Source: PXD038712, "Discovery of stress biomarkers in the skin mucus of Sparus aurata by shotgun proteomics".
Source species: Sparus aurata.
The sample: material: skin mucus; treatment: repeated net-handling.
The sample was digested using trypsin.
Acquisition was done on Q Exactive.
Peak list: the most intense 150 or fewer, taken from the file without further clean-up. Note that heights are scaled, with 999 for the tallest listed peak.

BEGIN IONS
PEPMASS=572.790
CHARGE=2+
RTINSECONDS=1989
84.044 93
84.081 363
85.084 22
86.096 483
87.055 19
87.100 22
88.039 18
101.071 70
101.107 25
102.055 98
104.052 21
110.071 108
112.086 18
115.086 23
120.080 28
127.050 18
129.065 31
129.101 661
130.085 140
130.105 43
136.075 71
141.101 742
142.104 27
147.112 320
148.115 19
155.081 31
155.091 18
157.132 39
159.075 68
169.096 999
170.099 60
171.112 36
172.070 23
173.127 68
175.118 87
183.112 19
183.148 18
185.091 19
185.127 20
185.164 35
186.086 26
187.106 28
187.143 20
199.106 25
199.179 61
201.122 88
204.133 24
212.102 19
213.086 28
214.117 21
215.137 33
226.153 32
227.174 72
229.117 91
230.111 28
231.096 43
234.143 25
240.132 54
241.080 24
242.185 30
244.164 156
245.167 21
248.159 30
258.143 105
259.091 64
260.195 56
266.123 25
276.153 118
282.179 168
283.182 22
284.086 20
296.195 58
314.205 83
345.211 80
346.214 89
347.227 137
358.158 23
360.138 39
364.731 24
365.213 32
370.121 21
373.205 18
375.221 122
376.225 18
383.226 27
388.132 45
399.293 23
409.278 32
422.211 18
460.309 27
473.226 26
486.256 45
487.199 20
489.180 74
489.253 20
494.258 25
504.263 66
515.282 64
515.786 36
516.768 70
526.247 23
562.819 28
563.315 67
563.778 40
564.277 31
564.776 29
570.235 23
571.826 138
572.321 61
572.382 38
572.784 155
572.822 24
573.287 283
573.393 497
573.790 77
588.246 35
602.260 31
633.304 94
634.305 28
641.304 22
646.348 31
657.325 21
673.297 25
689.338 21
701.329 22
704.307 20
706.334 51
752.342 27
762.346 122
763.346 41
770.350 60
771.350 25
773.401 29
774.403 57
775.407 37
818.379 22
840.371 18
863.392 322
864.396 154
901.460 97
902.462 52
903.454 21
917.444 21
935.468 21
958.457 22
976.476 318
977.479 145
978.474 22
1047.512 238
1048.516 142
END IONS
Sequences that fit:
#1 PALTEEEVEK (prob. 0.99)
Calculated monoisotopic mass: 1143.5659 Da; Explained intensity: 64%; Protein: Eukaryotic translation initiation factor 4 gamma, 1a (EIF4G1, A0A671UT41); Species: Sparus aurata; Residues whose order the peaks leave open: none
Peak labels: 147.112 y1, 276.153 y2, 375.221 y3, 504.263 y4, 633.304 y5, 762.346 y6, 863.392 y7, 976.476 y8, 1047.512 y9, 169.096 b2, 282.179 b3, 383.226 b4, 641.304 b6, 770.350 b7, 129.101 y1-H2O, 130.085 y1-NH3, 258.143 y2-H2O, 486.256 y4-H2O, 958.457 y8-H2O, 365.213 b4-H2O, 494.258 b5-H2O, 752.342 b7-H2O, 141.101 a2, 563.778 precursor-H2O++, 572.784 precursor++, 157.132 int. AL-CO, 185.127 int. AL, 187.143 int. LT-CO, 201.122 int. EV-CO, 213.086 int. TE-H2O, 215.137 int. LT, 229.117 int. EV, 231.096 int. TE, 241.080 int. EE-H2O, 259.091 int. EE, 358.158 int. EEV, 360.138 int. TEE, 370.121 int. EEE-H2O, 388.132 int. EEE, 487.199 int. EEEV, 489.180 int. TEEE, 84.044 immonium E-H2O, 84.081 immonium K-NH3, 86.096 immonium L/I, 101.107 immonium K, 102.055 immonium E, 85.084 immonium K-NH3 M+1, 87.100 immonium L/I M+1, 130.105 y1-H2O M+1, 142.104 a2 M+1, 148.115 y1 M+1, 170.099 b2 M+1, 283.182 b3 M+1, 376.225 y3 M+1, 564.277 precursor-H2O++ M+1, 564.776 precursor-H2O++ M+2, 634.305 y5 M+1, 763.346 y6 M+1, 771.350 b7 M+1, 864.396 y7 M+1, 977.479 y8 M+1, 978.474 y8 M+2, 1048.516 y9 M+1